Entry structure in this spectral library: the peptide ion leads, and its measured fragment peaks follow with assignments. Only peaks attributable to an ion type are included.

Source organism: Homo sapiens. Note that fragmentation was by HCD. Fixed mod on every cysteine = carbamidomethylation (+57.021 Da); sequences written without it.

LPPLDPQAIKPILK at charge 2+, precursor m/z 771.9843
- 101.07 [12] [Q immonium]
- 129.10 [39] [y1-H2O]
- 130.09 [14] [y1-NH3]
- 147.11 [21] [y1]
- 183.15 [100] [a2]
- 211.14 [69] [b2]
- 226.12 [14] [internal PQ]
- 260.20 [20] [y2]
- 297.16 [14] [internal PQA]
- 308.20 [18] [b3]
- 326.17 [24] [internal PLD]
- 410.24 [21] [internal PQAI]
- 423.22 [86] [internal PPLD]
- 470.33 [36] [y4]
- 536.31 [21] [b5]
- 598.42 [18] [y5]
- 622.32 [12] [internal PLDPQA]
- 666.92 [18] [y12++]
- 715.44 [99] [y13++]
- 832.46 [16] [b8]
- 1007.66 [81] [y9]
- 1332.82 [57] [y12]
Conf.: 0.99

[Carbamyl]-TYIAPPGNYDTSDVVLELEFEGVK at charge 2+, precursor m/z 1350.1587
- 136.08 [52] [Y immonium]
- 290.11 [100] [b2-H2O]
- 303.20 [29] [y3]
- 308.12 [42] [b2]
- 393.21 [34] [a3]
- 421.21 [56] [b3]
- 432.24 [13] [y4]
- 492.25 [14] [b4]
- 529.24 [20] [internal PPGNY]
- 579.32 [22] [y5]
- 644.27 [23] [internal PPGNYD]
- 708.36 [16] [y6]
- 821.45 [18] [y7]
- 950.49 [15] [y8]
- 1056.03 [18] [y19++]
- 1063.58 [21] [y9]
- 1095.55 [18] [y20-H2O++]
- 1104.54 [98] [y20++]
- 1261.72 [18] [y11]
- 1463.78 [19] [y13]
- 1564.84 [25] [y14]
Conf.: 0.99

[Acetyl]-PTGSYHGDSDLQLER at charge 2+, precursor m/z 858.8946
- 110.07 [44] [H immonium]
- 136.08 [11] [Y immonium]
- 175.12 [64] [y1]
- 304.16 [10] [y2]
- 357.18 [22] [a4]
- 367.16 [100] [b4-H2O]
- 385.17 [61] [b4]
- 417.24 [12] [y3]
- 530.22 [19] [b5-H2O]
- 585.29 [91] [y10++]
- 658.40 [56] [y5]
- 685.31 [22] [b6]
Conf.: 0.99

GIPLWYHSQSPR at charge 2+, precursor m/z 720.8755
- 143.12 [12] [a2]
- 159.09 [9] [W immonium]
- 171.11 [2] [b2]
- 183.15 [17] [internal IP-CO]
- 211.14 [17] [internal IP]
- 268.17 [8] [b3]
- 272.17 [6] [y2]
- 356.18 [5] [y6++]
- 359.20 [6] [y3]
- 381.25 [2] [b4]
- 397.22 [14] [internal PLW]
- 437.71 [3] [y7++]
- 487.27 [5] [y4]
- 521.75 [2] [y8-H2O++]
- 522.24 [5] [y8-NH3++]
- 530.75 [23] [y8++]
- 539.34 [2] [a5]
- 560.29 [6] [internal PLWY]
- 567.33 [2] [b5]
- 574.30 [25] [y5]
- 587.30 [6] [y9++]
- 587.80 [6] [y9++ isotope]
- 626.82 [8] [y10-H2O++]
- 635.82 [100] [y10++]
- 694.33 [2] [y6-NH3]
- 697.34 [5] [internal PLWYH]
- 711.36 [40] [y6]
- 730.40 [2] [b6]
- 867.46 [2] [b7]
- 874.42 [40] [y7]
- 1060.50 [32] [y8]
- 1173.59 [6] [y9]
- 1270.64 [13] [y10]
Conf.: 0.99

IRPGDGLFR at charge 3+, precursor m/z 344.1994
- 112.09 [4] [R-NH3 immonium]
- 120.08 [23] [F immonium]
- 155.08 [6] [internal PG]
- 157.11 [5] [y1-H2O]
- 158.09 [10] [y1-NH3]
- 175.12 [38] [y1]
- 253.17 [86] [b2-NH3]
- 270.11 [12] [internal PGD]
- 270.19 [24] [b2]
- 305.16 [14] [y2-NH3]
- 322.19 [100] [y2]
- 327.13 [4] [internal PGDG]
- 424.27 [3] [b4]
- 426.21 [6] [internal RPGD]
- 435.27 [9] [y3]
- 450.25 [4] [y8-H2O++]
- 459.25 [8] [y8++]
- 492.30 [22] [y4]
- 539.30 [16] [b5]
- 568.32 [8] [a6]
- 578.31 [4] [b6-H2O]
- 596.32 [28] [b6]
- 607.32 [3] [y5]
- 646.34 [6] [y6-H2O]
- 664.34 [10] [y6]
- 761.40 [3] [y7]
Conf.: 0.99

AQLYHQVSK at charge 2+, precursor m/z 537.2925
- 110.07 [14] [H immonium]
- 129.10 [22] [y1-H2O]
- 130.09 [14] [y1-NH3]
- 136.08 [13] [Y immonium]
- 147.11 [15] [y1]
- 183.08 [54] [b2-NH3]
- 200.10 [100] [b2]
- 216.14 [12] [y2-H2O]
- 234.15 [27] [y2]
- 266.13 [25] [internal HQ]
- 301.13 [16] [internal YH]
- 313.19 [20] [b3]
- 333.22 [6] [y3]
- 365.20 [9] [internal HQV]
- 414.21 [9] [internal LYH]
- 429.19 [22] [internal YHQ]
- 443.27 [9] [y4-H2O]
- 444.25 [14] [y4-NH3]
- 452.23 [5] [internal HQVS]
- 461.27 [20] [y4]
- 528.26 [10] [internal YHQV]
- 542.28 [17] [internal QLYH]
- 580.32 [5] [y5-H2O]
- 598.33 [36] [y5]
- 741.37 [9] [b6]
- 761.40 [36] [y6]
- 840.44 [4] [b7]
- 874.48 [31] [y7]
Conf.: 0.99